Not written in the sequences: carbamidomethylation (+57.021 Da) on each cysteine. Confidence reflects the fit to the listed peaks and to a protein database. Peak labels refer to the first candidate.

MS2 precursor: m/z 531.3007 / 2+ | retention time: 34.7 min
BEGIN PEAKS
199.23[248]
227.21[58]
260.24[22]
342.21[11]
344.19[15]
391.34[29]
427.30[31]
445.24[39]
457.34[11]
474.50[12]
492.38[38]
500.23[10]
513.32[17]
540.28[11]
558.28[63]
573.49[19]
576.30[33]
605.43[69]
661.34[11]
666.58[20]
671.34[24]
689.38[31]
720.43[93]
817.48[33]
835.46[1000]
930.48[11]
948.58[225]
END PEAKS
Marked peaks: y2 (260.24); y3 (391.34); y4 (492.38); y5 (605.43); y6 (720.43); y7 (835.46); y8 (948.58); b2 (227.21); b3 (342.21); b4 (457.34); b6 (671.34); y7-H2O (817.48); a2 (199.23)
Sequences that fit:
  LIDDLTMLK (99%)
PTMs: none
Intensity explained: 85%
Backbone bonds with an ion: 7 of 8
Observed mass: 1060.587 Da
Stretches of unproven order: L8-K9

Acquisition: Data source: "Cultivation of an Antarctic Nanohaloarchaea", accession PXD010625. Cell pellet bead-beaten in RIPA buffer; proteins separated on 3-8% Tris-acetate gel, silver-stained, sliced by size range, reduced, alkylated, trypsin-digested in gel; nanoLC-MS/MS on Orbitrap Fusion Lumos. Experimental condition: run type: fraction series; organism: Candidatus Nanohaloarchaeum antarcticus with Halorubrum lacusprofundi (enrichment co-culture); material: cells (whole cell protein extract); extract: SDS-PAGE gel slice, in-gel trypsin digest; fraction: gel slice 52-95 kDa. Digest: trypsin. The instrument in this experiment was Orbitrap Fusion Lumos. Fragment m/z values are accurate only to about 0.5.